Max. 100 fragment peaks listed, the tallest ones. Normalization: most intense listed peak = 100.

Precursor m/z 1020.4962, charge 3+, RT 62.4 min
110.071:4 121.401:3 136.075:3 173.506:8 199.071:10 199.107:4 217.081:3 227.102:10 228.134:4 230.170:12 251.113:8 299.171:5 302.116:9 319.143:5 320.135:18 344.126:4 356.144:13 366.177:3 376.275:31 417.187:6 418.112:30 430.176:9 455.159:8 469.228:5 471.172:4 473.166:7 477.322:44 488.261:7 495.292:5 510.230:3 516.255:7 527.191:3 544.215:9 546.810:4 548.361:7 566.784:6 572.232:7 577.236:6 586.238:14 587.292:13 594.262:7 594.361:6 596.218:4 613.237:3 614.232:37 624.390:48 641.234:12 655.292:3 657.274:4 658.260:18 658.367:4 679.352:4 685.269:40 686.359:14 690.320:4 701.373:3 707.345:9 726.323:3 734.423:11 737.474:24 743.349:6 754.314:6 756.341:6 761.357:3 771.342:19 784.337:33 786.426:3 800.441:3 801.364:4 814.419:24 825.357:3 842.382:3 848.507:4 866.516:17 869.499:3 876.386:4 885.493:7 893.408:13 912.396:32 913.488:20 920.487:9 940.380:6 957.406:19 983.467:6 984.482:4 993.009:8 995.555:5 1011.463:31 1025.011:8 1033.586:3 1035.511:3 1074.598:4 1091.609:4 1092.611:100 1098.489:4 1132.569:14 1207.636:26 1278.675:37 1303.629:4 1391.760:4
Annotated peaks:
imm. H	110.071
int PE-28	199.107
int PE	227.102
int VQ	228.134
intact tag	230.170
b2	251.113
int AVQ	299.171
int PGM[+15.9949]	302.116
b3-98	320.135
int PEE	356.144
y1	376.275
b4-98	417.187
b3	418.112
int PGM[+15.9949]Q	430.176
int PEEL	469.228
int DPEE	471.172
y2	477.322
int PVAVQ	495.292
b5-98	516.255
int PGM[+15.9949]QN	544.215
y7^2	546.810
a5	586.238
b6-98	587.292
int PVAVQV	594.361
b5-18	596.218
b5	614.232
y3	624.390
a6	657.274
int PGM[+15.9949]QNN	658.260
b6	685.269
b7-98	686.359
y4	737.474
a7	756.341
b7	784.337
b8-98	814.419
y5-18	848.507
y5	866.516
b8	912.396
b9-98	913.488
a9	983.467
y16-64^2	993.009
y6	995.555
b9	1011.463
y16^2	1025.011
y7-18	1074.598
y7	1092.611
y8	1207.636
y9	1278.675
y10	1391.760
Assignment: [+42.0106]-AHS[+79.9663]PVAVQVPGM[+15.9949]QNNIADPEELFTK[+229.1629], confident
PTMs: acetylation on the N-terminus, phosphorylation on S3, oxidation on M12 and a TMT 6/10/11-plex tag on K25
Calculated mass: 3058.4674 Da
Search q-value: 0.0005
Protein: Serine/threonine-protein kinase 26 (STK26, Q9P289)
Species: Homo sapiens

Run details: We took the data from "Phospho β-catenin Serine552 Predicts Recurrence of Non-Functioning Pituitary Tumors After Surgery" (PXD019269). Species sampled: Homo sapiens. Experimental condition: material: pituitary tumour tissue; clinical group: non-functioning pituitary tumour; extract: TiO2 phosphopeptide enrichment; tmt channels: non-invasive/non-recurrent (126), invasive (127, 129), recurrent (130); fraction: bRPLC fraction 12. Digested with trypsin. Mass spectrometer LTQ Orbitrap, fragmentation HCD.